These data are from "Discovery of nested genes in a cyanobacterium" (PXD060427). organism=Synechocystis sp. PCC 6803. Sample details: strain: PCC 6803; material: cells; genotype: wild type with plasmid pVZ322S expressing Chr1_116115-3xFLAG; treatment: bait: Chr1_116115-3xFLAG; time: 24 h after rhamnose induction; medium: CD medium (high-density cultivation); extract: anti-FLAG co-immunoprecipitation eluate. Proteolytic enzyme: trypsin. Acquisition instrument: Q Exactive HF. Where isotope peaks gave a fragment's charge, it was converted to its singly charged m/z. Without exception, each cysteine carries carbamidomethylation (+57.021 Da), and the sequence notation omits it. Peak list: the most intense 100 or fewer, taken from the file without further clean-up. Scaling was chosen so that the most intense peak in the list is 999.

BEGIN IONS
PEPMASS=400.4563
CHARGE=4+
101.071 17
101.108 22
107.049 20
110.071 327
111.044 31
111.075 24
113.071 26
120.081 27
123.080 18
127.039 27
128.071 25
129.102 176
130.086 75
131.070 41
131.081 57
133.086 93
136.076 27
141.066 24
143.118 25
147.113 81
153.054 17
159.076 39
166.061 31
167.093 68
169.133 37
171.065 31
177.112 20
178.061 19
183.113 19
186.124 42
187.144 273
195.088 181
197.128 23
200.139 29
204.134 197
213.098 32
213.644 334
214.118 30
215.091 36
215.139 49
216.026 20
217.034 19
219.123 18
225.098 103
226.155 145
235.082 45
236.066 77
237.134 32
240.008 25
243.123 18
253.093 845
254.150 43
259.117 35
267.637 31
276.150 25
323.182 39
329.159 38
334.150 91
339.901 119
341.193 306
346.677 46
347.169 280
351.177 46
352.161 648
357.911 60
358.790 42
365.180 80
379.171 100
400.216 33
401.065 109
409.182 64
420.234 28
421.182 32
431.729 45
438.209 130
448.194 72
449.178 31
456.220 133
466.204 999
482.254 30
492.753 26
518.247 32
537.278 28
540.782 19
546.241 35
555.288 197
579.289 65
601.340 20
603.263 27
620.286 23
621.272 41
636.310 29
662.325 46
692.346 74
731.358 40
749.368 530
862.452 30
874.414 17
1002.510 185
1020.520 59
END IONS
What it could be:
- DHVNIGTIGHVDHGK, 0.99
Modified residues: none
Molecular formula: C68H107N23O22
Calculated mass: 1597.7961 Da
Explained intensity: 71%
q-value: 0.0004
Source protein: Elongation factor Tu (tuf, P74227)
Measured neutral mass: 1597.796 Da
Order not fixed by the main ion series: D1-H2
Fragment annotation: 101.11: K immonium, 110.07: H immonium, 111.08: H immonium 13C, 129.10: y1-18, 130.09: y1-17, 131.08: int. GT-28, 141.07: int. GT-18, 147.11: y1, 159.08: int. GT, 167.09: int. GH-28, 186.12: y2-18, 187.14: int. TI-28, 195.09: int. GH, 197.13: int. TI-18, 204.13: y2, 214.12: int. VN, 215.14: int. TI, 225.10: a2, 235.08: b2-18, 237.13: int. HV, 253.09: b2, 323.18: y3-18, 334.15: b3-18, 341.19: y3, 346.68: y6(2+), 351.18: int. HVN, 352.16: b3, 409.18: int. GHVD, 431.73: y8(2+), 438.21: y4-18, 448.19: b4-18, 449.18: b4-17, 456.22: y4, 466.20: b4, 482.25: y9(2+), 537.28: y5-18, 555.29: y5, 579.29: b5, 636.31: b6, 692.35: y6, 731.36: y7-18, 749.37: y7, 862.45: y8, 1002.51: y10-18, 1020.52: y10